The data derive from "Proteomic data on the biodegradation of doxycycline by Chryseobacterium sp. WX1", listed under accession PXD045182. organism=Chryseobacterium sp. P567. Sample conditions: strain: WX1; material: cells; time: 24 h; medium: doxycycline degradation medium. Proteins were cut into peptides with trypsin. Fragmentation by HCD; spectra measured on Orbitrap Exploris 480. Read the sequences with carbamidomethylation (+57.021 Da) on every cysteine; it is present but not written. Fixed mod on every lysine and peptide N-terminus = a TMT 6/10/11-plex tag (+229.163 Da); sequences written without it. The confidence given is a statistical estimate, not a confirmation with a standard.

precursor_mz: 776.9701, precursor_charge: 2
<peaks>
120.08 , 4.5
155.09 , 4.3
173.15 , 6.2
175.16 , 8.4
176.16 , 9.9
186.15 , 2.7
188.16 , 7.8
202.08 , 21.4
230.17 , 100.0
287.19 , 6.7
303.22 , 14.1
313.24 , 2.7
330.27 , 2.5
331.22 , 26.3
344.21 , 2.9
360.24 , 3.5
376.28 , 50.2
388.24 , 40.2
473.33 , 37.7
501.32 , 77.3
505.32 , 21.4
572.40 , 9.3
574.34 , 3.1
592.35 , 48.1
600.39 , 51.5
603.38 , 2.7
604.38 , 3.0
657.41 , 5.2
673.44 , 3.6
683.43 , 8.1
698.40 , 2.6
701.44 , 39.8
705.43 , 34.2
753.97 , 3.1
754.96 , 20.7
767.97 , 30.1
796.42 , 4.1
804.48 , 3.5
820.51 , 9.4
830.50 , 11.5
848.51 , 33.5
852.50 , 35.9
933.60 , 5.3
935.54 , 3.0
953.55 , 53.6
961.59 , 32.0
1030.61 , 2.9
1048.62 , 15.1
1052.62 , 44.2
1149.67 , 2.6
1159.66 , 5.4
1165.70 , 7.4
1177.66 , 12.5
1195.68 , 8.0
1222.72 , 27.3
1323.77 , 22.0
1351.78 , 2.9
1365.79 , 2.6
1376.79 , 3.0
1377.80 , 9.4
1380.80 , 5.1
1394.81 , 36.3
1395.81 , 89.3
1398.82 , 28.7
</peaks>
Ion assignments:
- 376.28: y1
- 505.32: y2
- 592.35: y3
- 705.43: y4
- 852.50: y5
- 953.55: y6
- 1052.62: y7
- 1165.70: y8
- 1222.72: y9
- 331.22: b1
- 388.24: b2
- 501.32: b3
- 600.39: b4
- 701.44: b5
- 848.51: b6
- 961.59: b7
- 1048.62: b8
- 1177.66: b9
- 574.34: y3-H2O
- 935.54: y6-H2O
- 683.43: b5-H2O
- 830.50: b6-H2O
- 1030.61: b8-H2O
- 1159.66: b9-H2O
- 303.22: a1
- 360.24: a2
- 473.33: a3
- 572.40: a4
- 673.44: a5
- 820.51: a6
- 933.60: a7
- 1149.67: a9
- 767.97: parent-H2O(2+)
- 120.08: immonium F
- 230.17: tag ion
Leading candidate: TGIVTFLSEK (near certain)
Formula: C66[13C]8H123N13[15N]2O20
Calculated monoisotopic mass: 1551.9278 Da
Mass error: -1.4 ppm
Share of listed intensity explained: 73%
Cleavages seen: 9 of 9
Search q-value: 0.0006
Measured neutral mass: 1551.926 Da
Order not fixed by the main ion series: none